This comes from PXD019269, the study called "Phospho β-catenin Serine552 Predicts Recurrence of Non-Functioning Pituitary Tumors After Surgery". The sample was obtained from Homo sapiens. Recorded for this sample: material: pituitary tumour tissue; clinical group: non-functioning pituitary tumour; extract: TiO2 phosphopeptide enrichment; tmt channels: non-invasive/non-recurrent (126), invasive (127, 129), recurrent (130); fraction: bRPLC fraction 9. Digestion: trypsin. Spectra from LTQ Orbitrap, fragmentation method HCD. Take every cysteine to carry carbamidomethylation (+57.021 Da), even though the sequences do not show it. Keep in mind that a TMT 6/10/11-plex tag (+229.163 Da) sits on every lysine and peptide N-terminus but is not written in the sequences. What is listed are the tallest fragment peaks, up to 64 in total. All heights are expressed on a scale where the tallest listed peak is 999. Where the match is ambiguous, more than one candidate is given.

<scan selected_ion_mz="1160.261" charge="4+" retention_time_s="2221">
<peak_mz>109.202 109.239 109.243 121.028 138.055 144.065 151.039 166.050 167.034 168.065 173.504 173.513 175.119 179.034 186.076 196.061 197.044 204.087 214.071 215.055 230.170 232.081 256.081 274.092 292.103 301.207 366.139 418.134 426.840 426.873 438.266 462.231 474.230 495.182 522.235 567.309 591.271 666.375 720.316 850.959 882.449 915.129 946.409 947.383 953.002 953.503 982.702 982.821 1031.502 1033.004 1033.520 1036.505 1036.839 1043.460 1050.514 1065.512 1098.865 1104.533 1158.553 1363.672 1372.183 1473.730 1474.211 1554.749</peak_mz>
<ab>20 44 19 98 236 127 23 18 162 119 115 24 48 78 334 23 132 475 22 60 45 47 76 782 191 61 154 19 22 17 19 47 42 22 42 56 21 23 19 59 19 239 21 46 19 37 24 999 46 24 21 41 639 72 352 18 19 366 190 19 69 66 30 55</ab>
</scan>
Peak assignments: oxonium HexNAc fragment at 138.055, oxonium HexNAc fragment at 144.065, oxonium HexNAc-2H2O at 168.065, y_1+ at 175.119, oxonium HexNAc-H2O at 186.076, oxonium HexNAc at 204.087, whole tag at 230.170, oxonium NeuAc-H2O at 274.092, oxonium NeuAc at 292.103, b_1+ at 301.207, oxonium HexHexNAc at 366.139, b_2+ at 438.266, y_4+ at 462.231, y_9++ at 522.235, b_3+ at 567.309, y_5+ at 591.271, b_4+ at 666.375, y_6+ at 720.316, b_13++ at 850.959, b_6+ at 882.449, Y0+++ at 915.129, y_8+ at 946.409, Y1+++ at 982.821, y_9+ at 1043.460, Y0++ at 1372.183, Y1++ at 1473.730
What it could be:
1. AHEVSEISVRTVYPPEEETGER and O-linked sugar of composition HexNAc2Hex2NeuAc4 (+1894.646 Da), position not fixed by the fragments, probability 90%